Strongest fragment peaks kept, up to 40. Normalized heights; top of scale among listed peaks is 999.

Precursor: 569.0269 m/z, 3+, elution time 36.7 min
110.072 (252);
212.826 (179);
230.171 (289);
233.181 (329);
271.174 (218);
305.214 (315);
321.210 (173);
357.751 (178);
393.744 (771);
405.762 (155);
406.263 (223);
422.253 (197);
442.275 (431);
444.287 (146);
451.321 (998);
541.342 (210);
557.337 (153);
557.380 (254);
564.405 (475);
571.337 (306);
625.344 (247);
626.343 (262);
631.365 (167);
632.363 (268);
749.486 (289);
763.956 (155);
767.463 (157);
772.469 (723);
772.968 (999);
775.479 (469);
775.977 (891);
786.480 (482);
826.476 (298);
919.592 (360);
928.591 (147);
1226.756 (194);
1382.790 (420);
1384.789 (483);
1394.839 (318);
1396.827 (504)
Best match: (tmtpro)-RLPDGIGQLK(tmtpro)
Confidence: confident, 99%
Molecular formula: C64[13C]14H135N17[15N]4O20
Theoretical neutral mass: 1704.0543 Da
Precursor mass error: +2.7 ppm
Matched intensity: 33%
Cleavages seen: 5 of 9
From protein: Protein scribble homolog (SCRIB, Q14160)
Location: 257-266
Taxon: Homo sapiens
Neutral mass: 1704.059 Da
Order not shown by the fragments: R1-D4, G7-Q8
What each peak is:
ion	m/z
cleaved tag	305.214
b4++	393.744
b5++	422.253
y1	451.321
y8-H2O++	557.337
y2	564.405
b8++	571.337
y4	749.486
b4	786.480
b5-NH3	826.476
y6	919.592

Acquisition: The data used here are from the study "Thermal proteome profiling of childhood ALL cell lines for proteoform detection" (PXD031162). The sample comes from Homo sapiens. Recorded for this sample: material: cells; health: childhood B cell precursor acute lymphoblastic leukemia; extract: soluble protein after heat treatment; fraction: 56. Proteins were proteolysed with trypsin. Instrument: Q Exactive HF (fragmentation by HCD).